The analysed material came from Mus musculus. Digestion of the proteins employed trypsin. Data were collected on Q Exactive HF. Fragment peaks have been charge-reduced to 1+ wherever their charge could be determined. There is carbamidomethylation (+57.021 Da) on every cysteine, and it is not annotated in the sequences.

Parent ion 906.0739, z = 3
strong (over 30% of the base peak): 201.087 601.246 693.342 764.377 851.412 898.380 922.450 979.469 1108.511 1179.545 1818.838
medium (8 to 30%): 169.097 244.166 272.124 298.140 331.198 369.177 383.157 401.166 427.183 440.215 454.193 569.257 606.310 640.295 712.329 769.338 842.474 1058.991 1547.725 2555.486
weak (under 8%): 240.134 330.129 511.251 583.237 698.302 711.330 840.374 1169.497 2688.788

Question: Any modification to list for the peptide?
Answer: No, none.

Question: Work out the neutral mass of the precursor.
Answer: Result 2715.200 Da; calc: (m/z − 1.00728) × 3.

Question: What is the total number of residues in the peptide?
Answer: 29 residues.

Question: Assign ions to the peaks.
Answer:
244.166 y2
331.198 y3
606.310 y6
693.342 y7
764.377 y8
851.412 y9
922.450 y10
979.469 y11
1108.511 y12
1179.545 y13
1547.725 y17
1818.838 y20
201.087 b2
272.124 b3
401.166 b4
601.246 b6
698.302 b7
769.338 b8
898.380 b9
1169.497 b12
383.157 b4-H2O
454.193 b5-H2O
583.237 b6-H2O
169.097 int PA
240.134 int PAA
298.140 int AEP
330.129 int EAE
369.177 int AEPA
427.183 int EAEP
440.215 int PSSPA
511.251 int PSSPAA
569.257 int PAEPSS

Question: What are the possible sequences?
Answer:
- EAAEAEPAEPSSPAAEAEGASASSTSSPK | 0.99

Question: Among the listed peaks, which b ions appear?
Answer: b2, b3, b4, b6, b7, b8, b9 and b12.

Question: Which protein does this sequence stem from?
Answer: Myristoylated alanine-rich C-kinase substrate (Marcks, P26645), residues 102 to 130.